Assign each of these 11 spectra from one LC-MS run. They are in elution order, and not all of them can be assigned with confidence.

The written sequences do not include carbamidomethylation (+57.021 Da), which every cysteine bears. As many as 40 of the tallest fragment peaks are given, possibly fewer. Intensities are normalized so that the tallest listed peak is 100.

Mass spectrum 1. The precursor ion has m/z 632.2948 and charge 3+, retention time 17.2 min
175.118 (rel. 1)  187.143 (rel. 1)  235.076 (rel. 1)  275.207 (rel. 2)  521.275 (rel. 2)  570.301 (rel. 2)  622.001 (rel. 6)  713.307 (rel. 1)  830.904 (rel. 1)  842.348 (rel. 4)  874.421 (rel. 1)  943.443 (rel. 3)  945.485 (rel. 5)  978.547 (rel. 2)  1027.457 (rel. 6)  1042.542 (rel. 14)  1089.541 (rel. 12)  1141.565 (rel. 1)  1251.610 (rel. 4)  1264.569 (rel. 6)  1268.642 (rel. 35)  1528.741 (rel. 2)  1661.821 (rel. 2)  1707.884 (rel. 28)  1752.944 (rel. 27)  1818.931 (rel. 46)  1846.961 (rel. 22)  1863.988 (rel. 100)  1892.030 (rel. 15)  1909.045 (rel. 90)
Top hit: M(ox)SDQEAKPSTEDLGDKK
Assignment confidence: highly likely, 90%
Elemental formula: C76H127N21O33S
Calculated mass: 1893.8626 Da
Cleavages seen: 4 of 16
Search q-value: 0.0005
Annotation:
175.118 (rel. 1)(?)  187.143 (rel. 1)(?)  235.076 (rel. 1)(b2)  275.207 (rel. 2)(y2)  521.275 (rel. 2)(?)  570.301 (rel. 2)(?)  622.001 (rel. 6)(?)  713.307 (rel. 1)(?)  830.904 (rel. 1)(y15++)  842.348 (rel. 4)(?)  874.421 (rel. 1)(y16++)  943.443 (rel. 3)(?)  945.485 (rel. 5)(?)  978.547 (rel. 2)(?)  1027.457 (rel. 6)(?)  1042.542 (rel. 14)(?)  1089.541 (rel. 12)(y10)  1141.565 (rel. 1)(?)  1251.610 (rel. 4)(?)  1264.569 (rel. 6)(?)  1268.642 (rel. 35)(?)  1528.741 (rel. 2)(y14-NH3)  1661.821 (rel. 2)(?)  1707.884 (rel. 28)(?)  1752.944 (rel. 27)(?)  1818.931 (rel. 46)(?)  1846.961 (rel. 22)(?)  1863.988 (rel. 100)(?)  1892.030 (rel. 15)(?)  1909.045 (rel. 90)(?)

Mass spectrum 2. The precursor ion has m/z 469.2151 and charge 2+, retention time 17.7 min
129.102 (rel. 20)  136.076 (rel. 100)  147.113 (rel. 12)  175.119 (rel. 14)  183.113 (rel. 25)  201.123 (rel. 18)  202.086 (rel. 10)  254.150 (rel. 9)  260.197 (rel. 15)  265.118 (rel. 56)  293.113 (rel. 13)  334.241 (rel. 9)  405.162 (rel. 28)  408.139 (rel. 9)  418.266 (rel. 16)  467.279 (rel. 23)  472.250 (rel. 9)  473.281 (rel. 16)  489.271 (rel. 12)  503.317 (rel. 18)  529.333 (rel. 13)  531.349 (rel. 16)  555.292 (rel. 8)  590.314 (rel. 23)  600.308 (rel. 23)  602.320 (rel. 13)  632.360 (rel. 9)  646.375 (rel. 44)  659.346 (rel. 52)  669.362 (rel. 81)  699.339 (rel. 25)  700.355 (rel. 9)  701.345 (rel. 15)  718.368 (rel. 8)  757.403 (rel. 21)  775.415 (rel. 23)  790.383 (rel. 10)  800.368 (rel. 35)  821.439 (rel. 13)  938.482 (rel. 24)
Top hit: M(ox)MGEQVAR
Assignment confidence: highly likely, 85%
Competing matches: none of these [less likely, 15%]
Elemental formula: C36H64N12O13S2
Calculated mass: 936.4157 Da
Cleavages seen: 5 of 7
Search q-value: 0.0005
Protein: Prostaglandin reductase 1 (Ptgr1, Q91YR9)
Annotation:
129.102 (rel. 20)(?)  136.076 (rel. 100)(?)  147.113 (rel. 12)(?)  175.119 (rel. 14)(y1)  183.113 (rel. 25)(?)  201.123 (rel. 18)(?)  202.086 (rel. 10)(?)  254.150 (rel. 9)(?)  260.197 (rel. 15)(?)  265.118 (rel. 56)(?)  293.113 (rel. 13)(?)  334.241 (rel. 9)(?)  405.162 (rel. 28)(?)  408.139 (rel. 9)(?)  418.266 (rel. 16)(?)  467.279 (rel. 23)(?)  472.250 (rel. 9)(?)  473.281 (rel. 16)(y4)  489.271 (rel. 12)(?)  503.317 (rel. 18)(?)  529.333 (rel. 13)(?)  531.349 (rel. 16)(?)  555.292 (rel. 8)(?)  590.314 (rel. 23)(?)  600.308 (rel. 23)(?)  602.320 (rel. 13)(y5)  632.360 (rel. 9)(?)  646.375 (rel. 44)(?)  659.346 (rel. 52)(y6)  669.362 (rel. 81)(?)  699.339 (rel. 25)(?)  700.355 (rel. 9)(?)  701.345 (rel. 15)(?)  718.368 (rel. 8)(?)  757.403 (rel. 21)(?)  775.415 (rel. 23)(?)  790.383 (rel. 10)(y7)  800.368 (rel. 35)(?)  821.439 (rel. 13)(?)  938.482 (rel. 24)(?)

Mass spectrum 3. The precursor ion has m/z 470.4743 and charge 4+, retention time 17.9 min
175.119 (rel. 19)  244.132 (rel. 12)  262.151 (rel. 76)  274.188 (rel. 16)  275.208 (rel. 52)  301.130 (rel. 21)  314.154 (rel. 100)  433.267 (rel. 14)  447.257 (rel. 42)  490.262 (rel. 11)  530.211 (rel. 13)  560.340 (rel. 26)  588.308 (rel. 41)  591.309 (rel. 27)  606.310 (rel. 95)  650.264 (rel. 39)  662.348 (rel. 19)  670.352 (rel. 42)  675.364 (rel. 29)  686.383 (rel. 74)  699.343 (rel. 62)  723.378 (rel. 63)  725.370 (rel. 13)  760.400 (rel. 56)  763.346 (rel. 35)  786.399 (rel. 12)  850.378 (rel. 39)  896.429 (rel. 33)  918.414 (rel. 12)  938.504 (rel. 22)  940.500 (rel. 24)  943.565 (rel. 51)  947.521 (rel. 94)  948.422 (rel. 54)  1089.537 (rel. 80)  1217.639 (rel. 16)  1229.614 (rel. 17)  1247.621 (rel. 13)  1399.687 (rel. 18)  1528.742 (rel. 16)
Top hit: MSDQEAKPSTEDLGDKK
Assignment confidence: highly likely, 90%
Elemental formula: C76H127N21O32S
Calculated mass: 1877.8677 Da
Cleavages seen: 6 of 16
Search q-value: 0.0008
Annotation:
175.119 (rel. 19)(?)  244.132 (rel. 12)(?)  262.151 (rel. 76)(?)  274.188 (rel. 16)(?)  275.208 (rel. 52)(y2)  301.130 (rel. 21)(?)  314.154 (rel. 100)(?)  433.267 (rel. 14)(?)  447.257 (rel. 42)(y4)  490.262 (rel. 11)(?)  530.211 (rel. 13)(?)  560.340 (rel. 26)(y5)  588.308 (rel. 41)(?)  591.309 (rel. 27)(?)  606.310 (rel. 95)(?)  650.264 (rel. 39)(?)  662.348 (rel. 19)(?)  670.352 (rel. 42)(?)  675.364 (rel. 29)(y6)  686.383 (rel. 74)(?)  699.343 (rel. 62)(?)  723.378 (rel. 63)(?)  725.370 (rel. 13)(?)  760.400 (rel. 56)(?)  763.346 (rel. 35)(?)  786.399 (rel. 12)(y7-H2O)  850.378 (rel. 39)(?)  896.429 (rel. 33)(?)  918.414 (rel. 12)(?)  938.504 (rel. 22)(?)  940.500 (rel. 24)(?)  943.565 (rel. 51)(?)  947.521 (rel. 94)(?)  948.422 (rel. 54)(?)  1089.537 (rel. 80)(y10)  1217.639 (rel. 16)(y11)  1229.614 (rel. 17)(?)  1247.621 (rel. 13)(?)  1399.687 (rel. 18)(?)  1528.742 (rel. 16)(y14-NH3)
Apparently also in the isolation window: YHTINGHNAEVR [z=3] - y1 at 175.119, y2 at 274.188, b2 at 301.130, y5 at 588.308, y6 at 725.370, y8 at 896.429, y11 at 1247.621

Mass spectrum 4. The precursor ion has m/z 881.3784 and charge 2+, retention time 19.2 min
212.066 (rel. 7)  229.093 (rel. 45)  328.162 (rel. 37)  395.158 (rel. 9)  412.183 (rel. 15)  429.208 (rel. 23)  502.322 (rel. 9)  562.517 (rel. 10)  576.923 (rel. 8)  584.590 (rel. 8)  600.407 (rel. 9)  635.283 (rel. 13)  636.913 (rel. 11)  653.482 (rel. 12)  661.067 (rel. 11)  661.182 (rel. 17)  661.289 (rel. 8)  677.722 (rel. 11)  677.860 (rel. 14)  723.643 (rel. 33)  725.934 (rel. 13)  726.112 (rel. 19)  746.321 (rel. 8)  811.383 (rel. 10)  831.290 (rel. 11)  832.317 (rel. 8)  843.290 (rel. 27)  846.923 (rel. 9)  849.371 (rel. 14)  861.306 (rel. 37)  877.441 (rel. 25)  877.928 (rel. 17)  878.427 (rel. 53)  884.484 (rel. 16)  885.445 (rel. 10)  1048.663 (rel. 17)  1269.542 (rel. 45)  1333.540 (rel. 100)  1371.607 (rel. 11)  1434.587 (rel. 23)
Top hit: NNVTPDM(ox)MEEM(ox)YKK
Assignment confidence: less likely, 20%
Competing matches: NNVTPDMM(ox)EEM(ox)YKK [less likely, 20%]; NNVTPDM(ox)M(ox)EEMYKK [less likely, 15%]; none of these [about even, 45%]
Annotation, assuming the first:
212.066 (rel. 7)(b2-NH3)  229.093 (rel. 45)(b2)  328.162 (rel. 37)(b3)  395.158 (rel. 9)(?)  412.183 (rel. 15)(b4-NH3)  429.208 (rel. 23)(b4)  502.322 (rel. 9)(?)  562.517 (rel. 10)(?)  576.923 (rel. 8)(?)  584.590 (rel. 8)(?)  600.407 (rel. 9)(?)  635.283 (rel. 13)(?)  636.913 (rel. 11)(?)  653.482 (rel. 12)(?)  661.067 (rel. 11)(?)  661.182 (rel. 17)(?)  661.289 (rel. 8)(?)  677.722 (rel. 11)(?)  677.860 (rel. 14)(?)  723.643 (rel. 33)(?)  725.934 (rel. 13)(?)  726.112 (rel. 19)(?)  746.321 (rel. 8)(?)  811.383 (rel. 10)(?)  831.290 (rel. 11)(?)  832.317 (rel. 8)(?)  843.290 (rel. 27)(?)  846.923 (rel. 9)(?)  849.371 (rel. 14)(?)  861.306 (rel. 37)(?)  877.441 (rel. 25)(?)  877.928 (rel. 17)(?)  878.427 (rel. 53)(?)  884.484 (rel. 16)(?)  885.445 (rel. 10)(?)  1048.663 (rel. 17)(?)  1269.542 (rel. 45)(y10-CH4SO)  1333.540 (rel. 100)(y10)  1371.607 (rel. 11)(?)  1434.587 (rel. 23)(y11)

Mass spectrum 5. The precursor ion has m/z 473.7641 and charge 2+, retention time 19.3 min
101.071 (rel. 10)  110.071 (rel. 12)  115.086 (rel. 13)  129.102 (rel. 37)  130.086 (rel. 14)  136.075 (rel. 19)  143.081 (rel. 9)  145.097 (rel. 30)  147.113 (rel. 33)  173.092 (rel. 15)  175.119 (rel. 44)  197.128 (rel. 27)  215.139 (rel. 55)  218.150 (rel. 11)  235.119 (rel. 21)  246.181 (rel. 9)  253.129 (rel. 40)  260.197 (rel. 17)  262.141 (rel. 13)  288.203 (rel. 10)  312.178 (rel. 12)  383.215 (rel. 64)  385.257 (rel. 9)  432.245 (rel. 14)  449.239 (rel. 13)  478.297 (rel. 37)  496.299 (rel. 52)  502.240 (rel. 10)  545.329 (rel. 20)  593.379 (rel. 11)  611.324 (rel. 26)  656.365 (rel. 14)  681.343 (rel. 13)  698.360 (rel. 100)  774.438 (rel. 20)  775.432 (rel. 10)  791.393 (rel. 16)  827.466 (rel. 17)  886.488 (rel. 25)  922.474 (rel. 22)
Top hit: TATIQGEVK
Assignment confidence: about even, 60%
Competing matches: TATQIGEVK [about even, 40%]
Annotation, assuming the first:
101.071 (rel. 10)(immonium Q)  110.071 (rel. 12)(?)  115.086 (rel. 13)(?)  129.102 (rel. 37)(y1-H2O)  130.086 (rel. 14)(y1-NH3)  136.075 (rel. 19)(?)  143.081 (rel. 9)(?)  145.097 (rel. 30)(a2)  147.113 (rel. 33)(y1)  173.092 (rel. 15)(b2)  175.119 (rel. 44)(?)  197.128 (rel. 27)(?)  215.139 (rel. 55)(?)  218.150 (rel. 11)(?)  235.119 (rel. 21)(?)  246.181 (rel. 9)(y2)  253.129 (rel. 40)(?)  260.197 (rel. 17)(?)  262.141 (rel. 13)(?)  288.203 (rel. 10)(?)  312.178 (rel. 12)(?)  383.215 (rel. 64)(?)  385.257 (rel. 9)(?)  432.245 (rel. 14)(y4)  449.239 (rel. 13)(?)  478.297 (rel. 37)(?)  496.299 (rel. 52)(?)  502.240 (rel. 10)(?)  545.329 (rel. 20)(?)  593.379 (rel. 11)(?)  611.324 (rel. 26)(?)  656.365 (rel. 14)(y6-NH3)  681.343 (rel. 13)(?)  698.360 (rel. 100)(?)  774.438 (rel. 20)(y7)  775.432 (rel. 10)(?)  791.393 (rel. 16)(?)  827.466 (rel. 17)(y8-H2O)  886.488 (rel. 25)(?)  922.474 (rel. 22)(?)

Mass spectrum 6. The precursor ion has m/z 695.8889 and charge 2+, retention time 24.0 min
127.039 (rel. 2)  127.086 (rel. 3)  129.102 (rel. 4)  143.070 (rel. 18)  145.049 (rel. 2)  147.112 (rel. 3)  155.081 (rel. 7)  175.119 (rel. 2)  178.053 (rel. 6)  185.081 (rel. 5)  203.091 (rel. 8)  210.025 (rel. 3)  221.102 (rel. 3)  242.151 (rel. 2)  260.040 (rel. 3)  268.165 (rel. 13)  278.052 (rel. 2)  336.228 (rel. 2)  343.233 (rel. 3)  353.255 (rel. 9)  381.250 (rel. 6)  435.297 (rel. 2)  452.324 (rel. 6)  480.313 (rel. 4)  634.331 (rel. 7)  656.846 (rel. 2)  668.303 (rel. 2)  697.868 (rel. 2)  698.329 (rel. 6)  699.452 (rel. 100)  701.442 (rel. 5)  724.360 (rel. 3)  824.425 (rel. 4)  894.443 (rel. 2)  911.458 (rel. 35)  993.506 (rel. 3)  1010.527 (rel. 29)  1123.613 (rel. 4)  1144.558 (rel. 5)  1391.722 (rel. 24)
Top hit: no reliable match

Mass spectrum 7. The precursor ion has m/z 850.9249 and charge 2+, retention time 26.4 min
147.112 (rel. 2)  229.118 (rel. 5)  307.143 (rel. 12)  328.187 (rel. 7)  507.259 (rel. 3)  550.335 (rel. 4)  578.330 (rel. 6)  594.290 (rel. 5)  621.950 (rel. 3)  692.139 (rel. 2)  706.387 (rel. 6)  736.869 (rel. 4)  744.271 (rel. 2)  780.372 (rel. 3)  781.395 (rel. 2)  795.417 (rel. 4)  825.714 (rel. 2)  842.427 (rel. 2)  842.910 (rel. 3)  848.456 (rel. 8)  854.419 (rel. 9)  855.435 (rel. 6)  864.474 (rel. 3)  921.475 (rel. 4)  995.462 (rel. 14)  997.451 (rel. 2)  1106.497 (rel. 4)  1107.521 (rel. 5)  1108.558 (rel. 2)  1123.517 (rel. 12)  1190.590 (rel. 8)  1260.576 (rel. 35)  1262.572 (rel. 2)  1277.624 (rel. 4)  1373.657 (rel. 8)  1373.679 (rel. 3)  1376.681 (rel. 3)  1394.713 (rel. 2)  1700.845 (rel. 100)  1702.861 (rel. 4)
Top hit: VEVLHQSQWSTVCK
Assignment confidence: almost certain, 99%
Elemental formula: C74H117N21O23S
Calculated mass: 1699.8352 Da
Cleavages seen: 10 of 13
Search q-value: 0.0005
Protein: CD5 antigen-like (Cd5l, Q9QWK4)
Annotation:
147.112 (rel. 2)(y1)  229.118 (rel. 5)(b2)  307.143 (rel. 12)(y2)  328.187 (rel. 7)(b3)  507.259 (rel. 3)(y4)  550.335 (rel. 4)(a5)  578.330 (rel. 6)(b5)  594.290 (rel. 5)(y5)  621.950 (rel. 3)(?)  692.139 (rel. 2)(?)  706.387 (rel. 6)(b6)  736.869 (rel. 4)(y12++)  744.271 (rel. 2)(?)  780.372 (rel. 3)(y6)  781.395 (rel. 2)(?)  795.417 (rel. 4)(?)  825.714 (rel. 2)(?)  842.427 (rel. 2)(?)  842.910 (rel. 3)(?)  848.456 (rel. 8)(?)  854.419 (rel. 9)(?)  855.435 (rel. 6)(?)  864.474 (rel. 3)(?)  921.475 (rel. 4)(b8)  995.462 (rel. 14)(y8)  997.451 (rel. 2)(?)  1106.497 (rel. 4)(y9-NH3)  1107.521 (rel. 5)(?)  1108.558 (rel. 2)(?)  1123.517 (rel. 12)(y9)  1190.590 (rel. 8)(?)  1260.576 (rel. 35)(y10)  1262.572 (rel. 2)(?)  1277.624 (rel. 4)(b11-H2O)  1373.657 (rel. 8)(y11)  1373.679 (rel. 3)(?)  1376.681 (rel. 3)(?)  1394.713 (rel. 2)(b12)  1700.845 (rel. 100)(prec)  1702.861 (rel. 4)(?)

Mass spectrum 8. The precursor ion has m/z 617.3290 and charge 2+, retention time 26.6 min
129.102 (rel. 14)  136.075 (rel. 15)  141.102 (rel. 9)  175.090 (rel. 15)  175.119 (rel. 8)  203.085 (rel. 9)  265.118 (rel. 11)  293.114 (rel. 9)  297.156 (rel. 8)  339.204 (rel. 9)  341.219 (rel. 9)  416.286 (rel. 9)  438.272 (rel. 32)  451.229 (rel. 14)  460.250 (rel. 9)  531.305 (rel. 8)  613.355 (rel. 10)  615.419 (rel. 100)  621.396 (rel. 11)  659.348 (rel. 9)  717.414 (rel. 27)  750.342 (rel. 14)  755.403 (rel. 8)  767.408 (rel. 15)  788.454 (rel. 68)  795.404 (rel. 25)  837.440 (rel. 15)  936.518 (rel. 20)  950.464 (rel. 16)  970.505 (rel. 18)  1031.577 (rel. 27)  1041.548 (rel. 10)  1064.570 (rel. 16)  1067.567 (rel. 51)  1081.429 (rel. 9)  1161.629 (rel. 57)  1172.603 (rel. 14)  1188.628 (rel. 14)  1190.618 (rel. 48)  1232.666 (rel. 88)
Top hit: MASGVAVSDGVIK
Assignment confidence: highly likely, 90%
Elemental formula: C52H92N14O18S
Calculated mass: 1232.6435 Da
Cleavages seen: 5 of 12
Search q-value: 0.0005
Protein: Cofilin-1 (Cfl1, P18760)
Annotation:
129.102 (rel. 14)(y1-H2O)  136.075 (rel. 15)(?)  141.102 (rel. 9)(?)  175.090 (rel. 15)(a2)  175.119 (rel. 8)(?)  203.085 (rel. 9)(b2)  265.118 (rel. 11)(?)  293.114 (rel. 9)(?)  297.156 (rel. 8)(?)  339.204 (rel. 9)(?)  341.219 (rel. 9)(?)  416.286 (rel. 9)(y4)  438.272 (rel. 32)(?)  451.229 (rel. 14)(?)  460.250 (rel. 9)(?)  531.305 (rel. 8)(y5)  613.355 (rel. 10)(?)  615.419 (rel. 100)(?)  621.396 (rel. 11)(?)  659.348 (rel. 9)(?)  717.414 (rel. 27)(y7)  750.342 (rel. 14)(?)  755.403 (rel. 8)(?)  767.408 (rel. 15)(?)  788.454 (rel. 68)(y8)  795.404 (rel. 25)(?)  837.440 (rel. 15)(?)  936.518 (rel. 20)(?)  950.464 (rel. 16)(?)  970.505 (rel. 18)(?)  1031.577 (rel. 27)(y11)  1041.548 (rel. 10)(?)  1064.570 (rel. 16)(?)  1067.567 (rel. 51)(?)  1081.429 (rel. 9)(?)  1161.629 (rel. 57)(?)  1172.603 (rel. 14)(?)  1188.628 (rel. 14)(?)  1190.618 (rel. 48)(?)  1232.666 (rel. 88)(?)

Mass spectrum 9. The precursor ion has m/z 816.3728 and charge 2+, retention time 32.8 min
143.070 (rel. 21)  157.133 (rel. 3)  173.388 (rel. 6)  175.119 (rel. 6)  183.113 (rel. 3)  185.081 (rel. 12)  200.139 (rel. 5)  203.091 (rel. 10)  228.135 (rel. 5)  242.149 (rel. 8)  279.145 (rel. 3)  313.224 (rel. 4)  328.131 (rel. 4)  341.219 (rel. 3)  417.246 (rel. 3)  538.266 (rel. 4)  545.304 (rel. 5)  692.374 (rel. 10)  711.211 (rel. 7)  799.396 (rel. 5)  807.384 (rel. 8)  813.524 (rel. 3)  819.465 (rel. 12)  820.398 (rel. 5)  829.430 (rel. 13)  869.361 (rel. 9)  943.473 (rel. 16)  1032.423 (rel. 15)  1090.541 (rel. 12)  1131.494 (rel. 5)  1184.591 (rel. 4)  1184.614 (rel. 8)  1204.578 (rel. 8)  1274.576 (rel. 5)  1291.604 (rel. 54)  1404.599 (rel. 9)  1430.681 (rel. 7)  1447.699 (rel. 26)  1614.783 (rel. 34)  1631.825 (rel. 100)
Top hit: QVICVYTDDFTDR
Assignment confidence: highly likely, 90%
Elemental formula: C70H106N18O25S
Calculated mass: 1630.7297 Da
Cleavages seen: 7 of 12
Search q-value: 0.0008
Protein: UPF0696 protein C11orf68 homolog (Bles03, Q8VD62)
Annotation:
143.070 (rel. 21)(?)  157.133 (rel. 3)(?)  173.388 (rel. 6)(?)  175.119 (rel. 6)(y1)  183.113 (rel. 3)(?)  185.081 (rel. 12)(?)  200.139 (rel. 5)(a2)  203.091 (rel. 10)(?)  228.135 (rel. 5)(b2)  242.149 (rel. 8)(?)  279.145 (rel. 3)(?)  313.224 (rel. 4)(a3)  328.131 (rel. 4)(?)  341.219 (rel. 3)(b3)  417.246 (rel. 3)(?)  538.266 (rel. 4)(y4)  545.304 (rel. 5)(?)  692.374 (rel. 10)(?)  711.211 (rel. 7)(?)  799.396 (rel. 5)(?)  807.384 (rel. 8)(?)  813.524 (rel. 3)(?)  819.465 (rel. 12)(?)  820.398 (rel. 5)(?)  829.430 (rel. 13)(?)  869.361 (rel. 9)(y7)  943.473 (rel. 16)(?)  1032.423 (rel. 15)(y8)  1090.541 (rel. 12)(?)  1131.494 (rel. 5)(y9)  1184.591 (rel. 4)(?)  1184.614 (rel. 8)(?)  1204.578 (rel. 8)(?)  1274.576 (rel. 5)(?)  1291.604 (rel. 54)(?)  1404.599 (rel. 9)(y11)  1430.681 (rel. 7)(?)  1447.699 (rel. 26)(?)  1614.783 (rel. 34)(?)  1631.825 (rel. 100)(?)
Apparently also in the isolation window: ALGVSNFNHFQIER [z=2] - b3 at 242.149, y3 at 417.246, y4 at 545.304, y5 at 692.374, y6 at 829.430, y7 at 943.473, y8 at 1090.541, y9 at 1204.578, y12 at 1447.699

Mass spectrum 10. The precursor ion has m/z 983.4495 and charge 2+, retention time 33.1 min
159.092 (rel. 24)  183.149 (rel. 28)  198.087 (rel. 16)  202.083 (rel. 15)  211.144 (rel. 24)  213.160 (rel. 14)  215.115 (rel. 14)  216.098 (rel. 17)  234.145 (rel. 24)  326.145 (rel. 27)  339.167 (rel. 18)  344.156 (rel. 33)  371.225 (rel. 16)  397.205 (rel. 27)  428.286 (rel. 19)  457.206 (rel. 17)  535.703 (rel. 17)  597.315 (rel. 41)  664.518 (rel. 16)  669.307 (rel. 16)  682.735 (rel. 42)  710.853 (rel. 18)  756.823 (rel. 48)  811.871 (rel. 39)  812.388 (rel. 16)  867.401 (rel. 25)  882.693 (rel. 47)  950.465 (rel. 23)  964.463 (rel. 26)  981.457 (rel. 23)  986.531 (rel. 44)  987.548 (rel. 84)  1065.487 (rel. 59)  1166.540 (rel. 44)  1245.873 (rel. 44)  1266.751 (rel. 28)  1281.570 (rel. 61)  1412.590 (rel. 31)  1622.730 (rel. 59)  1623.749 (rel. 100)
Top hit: NTQPIMDTDGSYFVYSK
Assignment confidence: almost certain, 99%
Elemental formula: C87H128N20O30S
Calculated mass: 1964.8826 Da
Cleavages seen: 9 of 16
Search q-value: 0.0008
Annotation:
159.092 (rel. 24)(?)  183.149 (rel. 28)(?)  198.087 (rel. 16)(b2-H2O)  202.083 (rel. 15)(?)  211.144 (rel. 24)(?)  213.160 (rel. 14)(?)  215.115 (rel. 14)(?)  216.098 (rel. 17)(b2)  234.145 (rel. 24)(y2)  326.145 (rel. 27)(b3-H2O)  339.167 (rel. 18)(?)  344.156 (rel. 33)(b3)  371.225 (rel. 16)(?)  397.205 (rel. 27)(y3)  428.286 (rel. 19)(?)  457.206 (rel. 17)(?)  535.703 (rel. 17)(?)  597.315 (rel. 41)(?)  664.518 (rel. 16)(?)  669.307 (rel. 16)(?)  682.735 (rel. 42)(?)  710.853 (rel. 18)(?)  756.823 (rel. 48)(?)  811.871 (rel. 39)(y14++)  812.388 (rel. 16)(?)  867.401 (rel. 25)(y15-NH3++)  882.693 (rel. 47)(?)  950.465 (rel. 23)(y8)  964.463 (rel. 26)(?)  981.457 (rel. 23)(?)  986.531 (rel. 44)(?)  987.548 (rel. 84)(?)  1065.487 (rel. 59)(y9)  1166.540 (rel. 44)(y10)  1245.873 (rel. 44)(?)  1266.751 (rel. 28)(?)  1281.570 (rel. 61)(y11)  1412.590 (rel. 31)(y12)  1622.730 (rel. 59)(y14)  1623.749 (rel. 100)(?)

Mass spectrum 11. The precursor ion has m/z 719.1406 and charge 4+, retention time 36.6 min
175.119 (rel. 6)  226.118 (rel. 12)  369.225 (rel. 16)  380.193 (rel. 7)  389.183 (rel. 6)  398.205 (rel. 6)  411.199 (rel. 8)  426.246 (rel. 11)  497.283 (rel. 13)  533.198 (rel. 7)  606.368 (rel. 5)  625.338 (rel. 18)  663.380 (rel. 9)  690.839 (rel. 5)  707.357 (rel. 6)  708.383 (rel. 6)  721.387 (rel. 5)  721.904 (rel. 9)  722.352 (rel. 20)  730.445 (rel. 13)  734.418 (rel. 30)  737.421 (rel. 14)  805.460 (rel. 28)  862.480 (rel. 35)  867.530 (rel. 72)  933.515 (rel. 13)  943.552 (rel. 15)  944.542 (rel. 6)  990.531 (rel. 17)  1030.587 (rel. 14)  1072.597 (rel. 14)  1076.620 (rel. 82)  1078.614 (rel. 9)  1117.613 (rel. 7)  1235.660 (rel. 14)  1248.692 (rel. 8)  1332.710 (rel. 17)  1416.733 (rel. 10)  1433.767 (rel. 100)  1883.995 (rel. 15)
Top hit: HELLLGAAGAGPGAGPQQATPGALLQAGPPR
Assignment confidence: almost certain, 99%
Elemental formula: C126H205N39O38
Calculated mass: 2872.5308 Da
Cleavages seen: 15 of 30
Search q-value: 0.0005
Protein: U5 small nuclear ribonucleoprotein 40 kDa protein (Snrnp40, Q6PE01)
Annotation:
175.119 (rel. 6)(y1)  226.118 (rel. 12)(internal PQ)  369.225 (rel. 16)(y3)  380.193 (rel. 7)(b3)  389.183 (rel. 6)(?)  398.205 (rel. 6)(internal QATP)  411.199 (rel. 8)(internal GPQQ)  426.246 (rel. 11)(y4)  497.283 (rel. 13)(y5)  533.198 (rel. 7)(?)  606.368 (rel. 5)(b5)  625.338 (rel. 18)(y6)  663.380 (rel. 9)(b6)  690.839 (rel. 5)(?)  707.357 (rel. 6)(?)  708.383 (rel. 6)(?)  721.387 (rel. 5)(?)  721.904 (rel. 9)(?)  722.352 (rel. 20)(?)  730.445 (rel. 13)(?)  734.418 (rel. 30)(b7)  737.421 (rel. 14)(?)  805.460 (rel. 28)(b8)  862.480 (rel. 35)(b9)  867.530 (rel. 72)(?)  933.515 (rel. 13)(b10)  943.552 (rel. 15)(?)  944.542 (rel. 6)(?)  990.531 (rel. 17)(b11)  1030.587 (rel. 14)(?)  1072.597 (rel. 14)(?)  1076.620 (rel. 82)(y11)  1078.614 (rel. 9)(?)  1117.613 (rel. 7)(?)  1235.660 (rel. 14)(?)  1248.692 (rel. 8)(y13)  1332.710 (rel. 17)(?)  1416.733 (rel. 10)(?)  1433.767 (rel. 100)(?)  1883.995 (rel. 15)(y20)

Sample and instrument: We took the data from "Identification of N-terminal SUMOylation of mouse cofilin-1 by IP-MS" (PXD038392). The sample comes from Mus musculus. Experimental condition: strain: Neuro-2a; material: cells; time: 24 h post transfection; medium: DMEM high glucose with 10% FBS; extract: anti-cofilin-1 immunoprecipitate, trypsin digest. Protease: trypsin. Instrument of acquisition: Q Exactive HF.